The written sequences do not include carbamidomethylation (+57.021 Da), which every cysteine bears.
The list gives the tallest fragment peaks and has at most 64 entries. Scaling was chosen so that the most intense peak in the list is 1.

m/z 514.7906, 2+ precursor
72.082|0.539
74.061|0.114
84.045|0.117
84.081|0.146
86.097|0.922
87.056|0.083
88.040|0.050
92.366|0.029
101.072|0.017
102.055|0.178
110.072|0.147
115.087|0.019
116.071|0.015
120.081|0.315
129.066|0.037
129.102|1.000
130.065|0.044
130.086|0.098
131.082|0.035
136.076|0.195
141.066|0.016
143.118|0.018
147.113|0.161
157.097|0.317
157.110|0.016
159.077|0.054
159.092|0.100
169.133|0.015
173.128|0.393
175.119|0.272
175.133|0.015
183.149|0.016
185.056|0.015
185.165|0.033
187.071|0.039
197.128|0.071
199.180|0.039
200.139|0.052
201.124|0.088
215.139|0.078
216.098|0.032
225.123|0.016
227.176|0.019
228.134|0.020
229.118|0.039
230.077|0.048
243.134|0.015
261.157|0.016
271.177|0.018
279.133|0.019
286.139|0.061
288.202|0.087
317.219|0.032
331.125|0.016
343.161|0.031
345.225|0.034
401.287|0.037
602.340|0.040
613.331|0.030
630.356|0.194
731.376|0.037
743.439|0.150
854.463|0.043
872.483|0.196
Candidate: GVELDNILR (50%); else GVELDNIIR (50%)
Mass alone cannot separate the I and L versions.
Observed mass: 1027.567 Da
Annotated peaks under the best match:
immonium V: 72.082
immonium E-H2O: 84.045
immonium L/I: 86.097
immonium N: 87.056
immonium D: 88.040
immonium E: 102.055
a2: 129.102
b2: 157.097
y1-H2O: 157.110
y1: 175.119
internal-IL-CO: 199.180
internal-NI-CO: 200.139
internal-VE-CO: 201.124
internal-EL-CO: 215.139
internal-EL-H2O: 225.123
internal-IL: 227.176
internal-NI: 228.134
internal-VE: 229.118
internal-DN: 230.077
internal-EL: 243.134
y2-NH3: 271.177
b3: 286.139
y2: 288.202
internal-LDN: 343.161
y3: 401.287
y5-NH3: 613.331
y5: 630.356
y6: 743.439
b8: 854.463
y7: 872.483

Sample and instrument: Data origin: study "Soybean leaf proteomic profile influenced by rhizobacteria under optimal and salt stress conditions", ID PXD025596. Taxon: Glycine max. The digest was prepared with trypsin. The experiment used Q Exactive HF as its mass spectrometer.